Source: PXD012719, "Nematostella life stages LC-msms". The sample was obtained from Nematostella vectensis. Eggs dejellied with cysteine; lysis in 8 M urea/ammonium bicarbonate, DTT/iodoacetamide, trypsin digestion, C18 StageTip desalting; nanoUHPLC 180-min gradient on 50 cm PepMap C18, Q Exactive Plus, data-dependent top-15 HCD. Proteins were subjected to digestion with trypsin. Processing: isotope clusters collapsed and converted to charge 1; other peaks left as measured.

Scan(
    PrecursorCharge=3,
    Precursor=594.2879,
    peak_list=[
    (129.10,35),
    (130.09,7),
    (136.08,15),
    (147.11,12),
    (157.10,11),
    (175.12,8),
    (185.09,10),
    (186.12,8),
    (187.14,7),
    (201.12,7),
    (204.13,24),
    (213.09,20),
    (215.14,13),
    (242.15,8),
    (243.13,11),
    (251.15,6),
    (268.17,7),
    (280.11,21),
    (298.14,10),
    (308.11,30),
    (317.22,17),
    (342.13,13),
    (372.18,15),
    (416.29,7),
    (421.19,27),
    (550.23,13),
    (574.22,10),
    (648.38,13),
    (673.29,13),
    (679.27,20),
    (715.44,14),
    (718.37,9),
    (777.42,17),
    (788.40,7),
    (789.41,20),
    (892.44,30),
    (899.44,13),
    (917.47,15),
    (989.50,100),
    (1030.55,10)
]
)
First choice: C[Carbamidomethyl]FIEEIPDETMVIGK - confident
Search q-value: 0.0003 | Species: Nematostella vectensis | Measured neutral mass: 1779.842 Da
Fragment annotation: y9 at 989.50, y1-H2O at 129.10, y8 at 892.44, b2 at 308.11, b3 at 421.19, y2 at 204.13, a2 at 280.11, b5 at 679.27, PD internal at 213.09, y3 at 317.22, y7 at 777.42, IEE internal at 372.18, PDETMV internal at 673.29, IE-CO internal at 215.14, b4 at 550.23, y6 at 648.38, PDE internal at 342.13, y1 at 147.11, IE internal at 243.13, PD-CO internal at 185.09, PDETM internal at 574.22, y2-H2O at 186.12, y4 at 416.29, y1-NH3 at 130.09